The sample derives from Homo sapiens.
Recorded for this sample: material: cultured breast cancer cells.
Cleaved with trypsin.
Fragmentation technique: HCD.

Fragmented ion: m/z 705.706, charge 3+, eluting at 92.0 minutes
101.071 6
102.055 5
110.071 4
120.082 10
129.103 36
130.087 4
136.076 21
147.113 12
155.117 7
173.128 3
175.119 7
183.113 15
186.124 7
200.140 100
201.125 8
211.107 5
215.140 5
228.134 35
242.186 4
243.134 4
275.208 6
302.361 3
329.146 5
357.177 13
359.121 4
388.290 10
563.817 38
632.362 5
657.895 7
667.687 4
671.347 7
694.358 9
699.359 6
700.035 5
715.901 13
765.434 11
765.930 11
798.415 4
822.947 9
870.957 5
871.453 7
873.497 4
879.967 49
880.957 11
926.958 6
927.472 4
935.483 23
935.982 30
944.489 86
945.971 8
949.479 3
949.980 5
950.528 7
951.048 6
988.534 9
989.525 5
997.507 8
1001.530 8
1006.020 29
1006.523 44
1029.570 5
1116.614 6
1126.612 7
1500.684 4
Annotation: y1 = 147.113, y2 = 275.208, y3 = 388.290, y5 = 632.362, y7 = 873.497, y8 = 988.534, y12 2+ = 715.901, y13 2+ = 765.434, y14 2+ = 822.947, y15 2+ = 879.967, y16 2+ = 944.489, y17 3+ = 667.687, b2 = 228.134, b3 = 357.177, y1-H2O = 129.103, y1-NH3 = 130.087, y15-H2O 2+ = 870.957, y15-NH3 2+ = 871.453, y16-H2O 2+ = 935.483, y16-NH3 2+ = 935.982, b2-NH3 = 211.107, a2 = 200.140, parent-NH3 3+ = 700.035, int. SL-CO = 173.128, int. SL-H2O = 183.113, int. SL = 201.125, int. LE-CO = 215.140, int. LK = 242.186, int. LE = 243.134, int. NDV = 329.146, int. END = 359.121, Q immonium = 101.071, E immonium = 102.055, y13 2+ iso1 = 765.930
Interpretation: NLENDVNSLKDQLEDLKK - highly likely
Share of listed intensity explained: 65%
Cleavages seen: 12 of 17
Residues the ladder does not order: N7-K10, Q12-L13, E14-D15